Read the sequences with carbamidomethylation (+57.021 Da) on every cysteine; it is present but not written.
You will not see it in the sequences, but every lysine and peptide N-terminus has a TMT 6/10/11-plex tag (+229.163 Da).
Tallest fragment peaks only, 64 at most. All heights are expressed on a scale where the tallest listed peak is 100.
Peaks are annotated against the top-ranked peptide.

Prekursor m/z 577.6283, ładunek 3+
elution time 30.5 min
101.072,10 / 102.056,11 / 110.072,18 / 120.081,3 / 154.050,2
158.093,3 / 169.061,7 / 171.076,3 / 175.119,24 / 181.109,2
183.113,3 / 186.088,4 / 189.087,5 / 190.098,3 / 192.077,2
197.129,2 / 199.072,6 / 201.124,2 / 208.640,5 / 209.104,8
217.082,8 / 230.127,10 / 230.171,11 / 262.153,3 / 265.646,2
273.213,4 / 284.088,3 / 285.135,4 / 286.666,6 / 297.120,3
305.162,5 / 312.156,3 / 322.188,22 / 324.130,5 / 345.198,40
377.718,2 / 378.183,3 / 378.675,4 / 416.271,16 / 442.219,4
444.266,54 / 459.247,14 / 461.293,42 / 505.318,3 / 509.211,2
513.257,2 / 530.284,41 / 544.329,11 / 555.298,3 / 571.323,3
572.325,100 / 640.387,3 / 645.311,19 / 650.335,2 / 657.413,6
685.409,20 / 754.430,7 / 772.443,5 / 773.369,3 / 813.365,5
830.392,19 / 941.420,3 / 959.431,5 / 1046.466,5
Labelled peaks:
mz,ion
175.12,y1
322.19,y2
459.25,y3
230.13,y3++
530.28,y4
265.65,y4++
645.31,y5
773.37,y6
830.39,y7
959.43,y8
1046.47,y9
345.20,b1
444.27,b2
572.33,b3
685.41,b4
772.44,b5
158.09,y1-NH3
305.16,y2-NH3
442.22,y3-NH3
513.26,y4-NH3
378.18,y6-H2O++
378.68,y6-NH3++
813.37,y7-NH3
941.42,y8-H2O
555.30,b3-NH3
754.43,b5-H2O
416.27,a2
544.33,a3
657.41,a4
181.11,AH-CO internal
183.11,LS-H2O internal
186.09,GQ internal
189.09,SE-CO internal
199.07,SE-H2O internal
201.12,LS internal
209.10,AH internal
217.08,SE internal
285.14,HF internal
324.13,DAH internal
101.07,immonium Q
102.06,immonium E
110.07,immonium H
120.08,immonium F
230.17,tag ion
Best candidate: DVQLSEGQDAHFR, 99%
Molecular formula: C71[13C]4H116N21[15N]O25; Theoretical neutral mass: 1729.8587 Da; Precursor error: +2.6 ppm; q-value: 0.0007; Taxon: Mus musculus; Neutral mass: 1729.863 Da; Stretches of unproven order: none

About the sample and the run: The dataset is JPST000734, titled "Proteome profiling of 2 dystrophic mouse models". In terms of species, the sample is from Mus musculus. Conditions of this sample: strain: C57BL/6 background; material: tibialis anterior muscle; health: mixed: healthy and Duchenne muscular dystrophy models; multiplexed genotypes: wild type, mdx, mdx52 (3 mice each); fraction: IEF fraction 43. Peptides were produced with trypsin as the protease. The instrument in this experiment was Q Exactive; ions were fragmented by HCD.